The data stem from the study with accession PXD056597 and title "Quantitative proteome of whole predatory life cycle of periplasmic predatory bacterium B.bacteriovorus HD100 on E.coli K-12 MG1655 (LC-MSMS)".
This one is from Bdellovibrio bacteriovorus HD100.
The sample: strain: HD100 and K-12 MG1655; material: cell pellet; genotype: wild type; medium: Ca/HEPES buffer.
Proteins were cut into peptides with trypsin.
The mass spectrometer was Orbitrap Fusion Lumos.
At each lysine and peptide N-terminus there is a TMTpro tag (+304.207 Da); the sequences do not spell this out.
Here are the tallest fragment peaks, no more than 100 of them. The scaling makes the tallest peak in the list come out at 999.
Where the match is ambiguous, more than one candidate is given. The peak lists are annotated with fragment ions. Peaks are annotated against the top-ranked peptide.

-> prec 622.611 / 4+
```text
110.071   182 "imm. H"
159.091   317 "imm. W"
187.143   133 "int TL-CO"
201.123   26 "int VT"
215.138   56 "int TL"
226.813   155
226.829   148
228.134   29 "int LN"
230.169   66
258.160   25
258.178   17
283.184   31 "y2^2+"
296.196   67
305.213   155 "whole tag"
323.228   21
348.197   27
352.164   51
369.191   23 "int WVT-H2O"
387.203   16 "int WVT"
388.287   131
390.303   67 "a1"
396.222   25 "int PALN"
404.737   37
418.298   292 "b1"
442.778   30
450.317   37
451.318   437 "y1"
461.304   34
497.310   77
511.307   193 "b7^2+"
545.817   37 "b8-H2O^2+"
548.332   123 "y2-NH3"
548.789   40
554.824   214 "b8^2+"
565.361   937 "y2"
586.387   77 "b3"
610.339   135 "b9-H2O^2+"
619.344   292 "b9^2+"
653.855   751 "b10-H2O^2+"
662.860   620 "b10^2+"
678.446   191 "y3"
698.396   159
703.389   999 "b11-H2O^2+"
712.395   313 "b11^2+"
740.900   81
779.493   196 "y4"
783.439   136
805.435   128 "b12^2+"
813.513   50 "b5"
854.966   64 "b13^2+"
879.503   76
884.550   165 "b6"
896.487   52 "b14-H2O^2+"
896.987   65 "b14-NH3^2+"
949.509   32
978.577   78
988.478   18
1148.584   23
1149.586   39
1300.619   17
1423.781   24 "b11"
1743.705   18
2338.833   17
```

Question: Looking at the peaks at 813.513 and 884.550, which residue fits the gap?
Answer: Gap of 71.037 observed, consistent with residue mass 71.037 for alanine (A).

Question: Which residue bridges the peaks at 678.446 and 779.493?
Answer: Peak-to-peak difference 101.047; matches threonine (T), residue mass 101.048.

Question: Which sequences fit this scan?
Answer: IPALNAHSESVWVTLNK
Conf.: 99%

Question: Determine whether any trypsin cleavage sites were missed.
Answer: Missed sites: 0.

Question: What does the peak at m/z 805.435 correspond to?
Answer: The signal at m/z 805.435 corresponds to b12^2+, namely the first 12 residues (IPALNAHSESVW), charge 2+.

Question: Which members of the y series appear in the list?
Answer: y1, y2, y3 and y4.

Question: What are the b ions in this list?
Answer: b1, b3, b5, b6, b7, b8, b9, b10, b11, b12 and b13.